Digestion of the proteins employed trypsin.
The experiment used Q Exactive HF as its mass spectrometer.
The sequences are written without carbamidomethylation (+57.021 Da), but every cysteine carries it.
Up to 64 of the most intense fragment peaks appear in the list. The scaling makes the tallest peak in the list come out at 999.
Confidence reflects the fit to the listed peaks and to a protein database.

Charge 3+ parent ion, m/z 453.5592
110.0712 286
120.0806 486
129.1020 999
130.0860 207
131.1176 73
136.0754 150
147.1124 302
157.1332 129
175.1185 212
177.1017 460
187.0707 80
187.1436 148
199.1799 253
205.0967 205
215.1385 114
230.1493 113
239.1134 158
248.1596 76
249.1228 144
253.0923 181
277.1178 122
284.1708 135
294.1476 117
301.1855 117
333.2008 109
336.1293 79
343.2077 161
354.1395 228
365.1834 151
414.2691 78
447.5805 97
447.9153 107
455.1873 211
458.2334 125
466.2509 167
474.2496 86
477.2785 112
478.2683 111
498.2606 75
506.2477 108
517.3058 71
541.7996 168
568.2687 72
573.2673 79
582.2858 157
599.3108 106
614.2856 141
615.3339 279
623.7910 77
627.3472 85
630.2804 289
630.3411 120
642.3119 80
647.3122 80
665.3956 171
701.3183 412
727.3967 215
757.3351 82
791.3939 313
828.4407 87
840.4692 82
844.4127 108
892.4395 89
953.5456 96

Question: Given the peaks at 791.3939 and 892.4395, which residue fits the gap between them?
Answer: Observed 101.0456, residue mass 101.0477, matched to threonine (T).

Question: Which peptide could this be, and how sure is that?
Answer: ITDHTPSELAM(ox)K
Confidence: firm
Other possibilities: nothing close

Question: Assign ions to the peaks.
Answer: 147.1124 y1 | 294.1476 y2 | 365.1834 y3 | 478.2683 y4 | 791.3939 y7 | 892.4395 y8 | 215.1385 b2 | 568.2687 b5 | 129.1020 y1-H2O | 130.0860 y1-NH3 | 230.1493 y2-CH4SO | 277.1178 y2-NH3 | 301.1855 y3-CH4SO | 414.2691 y4-CH4SO | 630.3411 y6-CH4SO | 727.3967 y7-CH4SO | 828.4407 y8-CH4SO | 506.2477 y9-H2O 2+ | 614.2856 y11-H2O 2+ | 647.3122 b6-H2O | 187.1436 a2 | 336.1293 internal TDH-H2O | 354.1395 internal TDH | 455.1873 internal TDHT | 110.0712 imm(H)